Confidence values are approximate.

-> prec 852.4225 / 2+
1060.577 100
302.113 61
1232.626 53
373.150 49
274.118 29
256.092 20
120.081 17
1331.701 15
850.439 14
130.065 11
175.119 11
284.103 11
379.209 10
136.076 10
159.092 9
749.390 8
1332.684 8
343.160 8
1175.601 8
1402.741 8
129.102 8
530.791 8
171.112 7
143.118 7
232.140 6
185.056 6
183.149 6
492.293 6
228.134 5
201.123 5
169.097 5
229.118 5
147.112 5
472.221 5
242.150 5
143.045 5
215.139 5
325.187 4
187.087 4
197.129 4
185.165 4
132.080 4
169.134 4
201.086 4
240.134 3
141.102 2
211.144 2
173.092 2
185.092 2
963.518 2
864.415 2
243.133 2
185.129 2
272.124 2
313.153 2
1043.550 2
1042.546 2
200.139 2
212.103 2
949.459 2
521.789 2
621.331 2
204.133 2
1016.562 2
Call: DWAVGDPLTQEIFGR
Conf.: near certain
Mods: none | Formula: C77H114N20O24 | Theoretical neutral mass: 1702.8315 Da | Precursor error: -0.6 ppm | Backbone bonds with an ion: 13 of 14 | Protein: Semialdehyde dehydrogenase NAD-binding domain-containing protein (PANT1444_LOCUS19411, A0A7S0I1P1) | Location: 179-193 | Taxon: Phaeocystis antarctica | Observed mass: 1702.830 Da
Explained peaks:
1060.577 100 "y9"
302.113 61 "b2"
1232.626 53 "y11"
373.150 49 "b3"
274.118 29 "a2"
256.092 20 "unassigned"
120.081 17 "F immonium"
1331.701 15 "y12"
850.439 14 "y7"
130.065 11 "unassigned"
175.119 11 "y1"
284.103 11 "b2-H2O"
379.209 10 "y3"
136.076 10 "unassigned"
159.092 9 "W immonium"
749.390 8 "y6"
1332.684 8 "unassigned"
343.160 8 "int AVGD"
1175.601 8 "y10"
1402.741 8 "y13"
129.102 8 "unassigned"
530.791 8 "y9++"
171.112 7 "int AV"
143.118 7 "int AV-CO"
232.140 6 "y2"
185.056 6 "unassigned"
183.149 6 "int PL-CO"
492.293 6 "y4"
228.134 5 "int AVG"
201.123 5 "unassigned"
169.097 5 "unassigned"
229.118 5 "unassigned"
147.112 5 "unassigned"
472.221 5 "b4"
242.150 5 "unassigned"
143.045 5 "unassigned"
215.139 5 "int LT"
325.187 4 "unassigned"
187.087 4 "unassigned"
197.129 4 "int LT-H2O"
185.165 4 "unassigned"
132.080 4 "unassigned"
169.134 4 "unassigned"
201.086 4 "unassigned"
240.134 3 "unassigned"
141.102 2 "unassigned"
211.144 2 "int PL"
173.092 2 "unassigned"
185.092 2 "unassigned"
963.518 2 "y8"
864.415 2 "unassigned"
243.133 2 "int EI"
185.129 2 "unassigned"
272.124 2 "int VGD"
313.153 2 "unassigned"
1043.550 2 "y9-NH3"
1042.546 2 "unassigned"
200.139 2 "unassigned"
212.103 2 "unassigned"
949.459 2 "unassigned"
521.789 2 "y9-H2O++"
621.331 2 "y5"
204.133 2 "unassigned"
1016.562 2 "unassigned"

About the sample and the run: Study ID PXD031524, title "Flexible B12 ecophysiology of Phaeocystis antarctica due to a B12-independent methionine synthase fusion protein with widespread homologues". Species: Phaeocystis antarctica. The study examines how the Antarctic haptophyte Phaeocystis antarctica responds to a matrix of iron and vitamin B12 conditions, testing whether it requires B12. Cultures were analysed by label-free shotgun proteomics with proteogenomics, which detected a B12-independent methionine synthase fusion protein (MetE-fusion). Cleavage enzyme: trypsin. The data come from Q Exactive.